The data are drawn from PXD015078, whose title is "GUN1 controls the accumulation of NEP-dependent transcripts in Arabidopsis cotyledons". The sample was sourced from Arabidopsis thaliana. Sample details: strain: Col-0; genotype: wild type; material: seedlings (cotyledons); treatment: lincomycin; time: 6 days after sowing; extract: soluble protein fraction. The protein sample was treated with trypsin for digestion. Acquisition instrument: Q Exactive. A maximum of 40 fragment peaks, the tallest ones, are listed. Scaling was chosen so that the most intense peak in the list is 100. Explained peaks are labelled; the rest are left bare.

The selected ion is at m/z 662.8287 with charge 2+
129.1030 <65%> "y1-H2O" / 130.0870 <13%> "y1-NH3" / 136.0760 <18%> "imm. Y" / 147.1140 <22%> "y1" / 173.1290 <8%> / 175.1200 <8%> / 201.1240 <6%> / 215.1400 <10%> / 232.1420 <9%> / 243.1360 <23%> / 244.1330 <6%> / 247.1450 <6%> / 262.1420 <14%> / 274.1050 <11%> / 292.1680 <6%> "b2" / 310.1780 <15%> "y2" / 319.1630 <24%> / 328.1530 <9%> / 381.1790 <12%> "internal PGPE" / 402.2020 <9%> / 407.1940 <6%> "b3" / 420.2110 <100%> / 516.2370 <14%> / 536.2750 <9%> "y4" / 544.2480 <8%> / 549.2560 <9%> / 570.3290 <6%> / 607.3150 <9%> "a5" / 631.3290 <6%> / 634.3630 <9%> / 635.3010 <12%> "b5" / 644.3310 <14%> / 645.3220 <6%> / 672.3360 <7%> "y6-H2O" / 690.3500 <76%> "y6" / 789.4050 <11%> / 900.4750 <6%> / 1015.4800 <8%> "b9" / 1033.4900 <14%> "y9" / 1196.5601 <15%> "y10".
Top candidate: KYDEVPGPEYK
Estimated probability: 99%
Modified residues: none
Calculated monoisotopic mass: 1323.6347 Da
Error: +6.2 ppm
Intensity explained: 48%
Bond coverage: 7 of 10
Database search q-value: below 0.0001
Neutral mass: 1323.643 Da